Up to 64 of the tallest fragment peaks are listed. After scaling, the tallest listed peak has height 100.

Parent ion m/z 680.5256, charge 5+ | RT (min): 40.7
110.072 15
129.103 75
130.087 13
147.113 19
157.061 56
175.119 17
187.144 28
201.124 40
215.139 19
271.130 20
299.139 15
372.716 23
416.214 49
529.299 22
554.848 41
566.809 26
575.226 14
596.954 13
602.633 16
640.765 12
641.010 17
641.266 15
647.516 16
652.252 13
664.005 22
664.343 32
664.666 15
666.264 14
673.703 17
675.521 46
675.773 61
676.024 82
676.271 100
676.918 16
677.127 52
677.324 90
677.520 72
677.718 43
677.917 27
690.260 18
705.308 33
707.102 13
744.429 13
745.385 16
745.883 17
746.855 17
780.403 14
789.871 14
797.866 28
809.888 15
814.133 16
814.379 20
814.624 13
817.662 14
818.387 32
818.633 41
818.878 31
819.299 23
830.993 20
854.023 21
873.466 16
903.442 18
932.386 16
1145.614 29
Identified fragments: 147.11 is y1 +K, 416.21 is y4 +PGD, 529.30 is y5 +L, 744.43 is y7 +SK, 372.72 is y7 2+, 873.47 is y8 +E, 566.81 is y10 2+ +MK, 745.39 is y13 2+ +VEE, 664.01 is y17 3+, 575.23 is b5, 690.26 is b6 +D, 819.30 is b7 +E, 932.39 is b8 +I, 705.31 is b12 2+, 797.87 is b14 2+ +GK, 129.10 is y1-H2O, 130.09 is y1-NH3, 676.92 is precursor-H2O 5+, 677.13 is precursor-NH3 5+, 664.34 is y17 3+ iso1, 677.32 is precursor-NH3 5+ iso1, 677.52 is precursor-NH3 5+ iso2, 677.72 is precursor-NH3 5+ iso3, 745.88 is y13 2+ iso1
Candidate: KDDTDDEIAKYDGKWEVEEMKESKLPGDK
ID confidence: almost certain
Other candidates: none found
Chemical formula: C146H228N36O55S
Monoisotopic mass: 3397.5871 Da
Matched intensity: 42%
Backbone bonds with an ion: 13 of 28
Protein match: Calnexin (CANX, P27824)
Residues: 90-118
Neutral mass: 3397.592 Da

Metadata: Derived from Homo sapiens. Enzyme: trypsin. Fragmentation type: HCD.